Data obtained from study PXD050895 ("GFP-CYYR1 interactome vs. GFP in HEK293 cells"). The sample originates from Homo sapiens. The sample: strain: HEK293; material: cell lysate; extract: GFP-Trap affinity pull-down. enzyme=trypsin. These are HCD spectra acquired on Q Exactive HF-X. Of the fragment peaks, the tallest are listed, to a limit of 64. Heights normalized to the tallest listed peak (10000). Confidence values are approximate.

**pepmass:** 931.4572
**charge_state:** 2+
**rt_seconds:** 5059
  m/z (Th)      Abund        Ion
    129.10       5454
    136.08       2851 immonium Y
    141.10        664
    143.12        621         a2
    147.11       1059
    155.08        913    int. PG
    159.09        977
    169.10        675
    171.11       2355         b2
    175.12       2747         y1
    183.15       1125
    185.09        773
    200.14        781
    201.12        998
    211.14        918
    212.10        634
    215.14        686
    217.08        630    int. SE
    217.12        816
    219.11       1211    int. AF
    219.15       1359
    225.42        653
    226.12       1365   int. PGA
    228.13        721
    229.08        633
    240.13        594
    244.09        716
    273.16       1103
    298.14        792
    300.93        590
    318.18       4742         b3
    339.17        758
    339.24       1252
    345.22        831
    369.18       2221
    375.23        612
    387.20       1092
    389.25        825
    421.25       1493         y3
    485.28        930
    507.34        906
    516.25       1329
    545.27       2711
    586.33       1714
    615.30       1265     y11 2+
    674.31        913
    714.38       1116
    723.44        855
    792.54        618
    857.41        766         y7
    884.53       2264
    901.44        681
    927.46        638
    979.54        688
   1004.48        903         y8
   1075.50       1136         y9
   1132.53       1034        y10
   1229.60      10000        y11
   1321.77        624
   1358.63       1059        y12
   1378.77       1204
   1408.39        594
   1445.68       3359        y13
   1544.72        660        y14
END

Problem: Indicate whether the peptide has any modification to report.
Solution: No reportable modification.

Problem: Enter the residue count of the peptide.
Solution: The peptide has 17 residues.

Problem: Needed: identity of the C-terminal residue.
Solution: It is arginine (R).

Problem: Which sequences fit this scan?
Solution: VAFVSEPGAFSYADFVR
ID confidence: very high

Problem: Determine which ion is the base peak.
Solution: m/z 1229.60, ion y11, the last 11 residues (PGAFSYADFVR), charge 1+.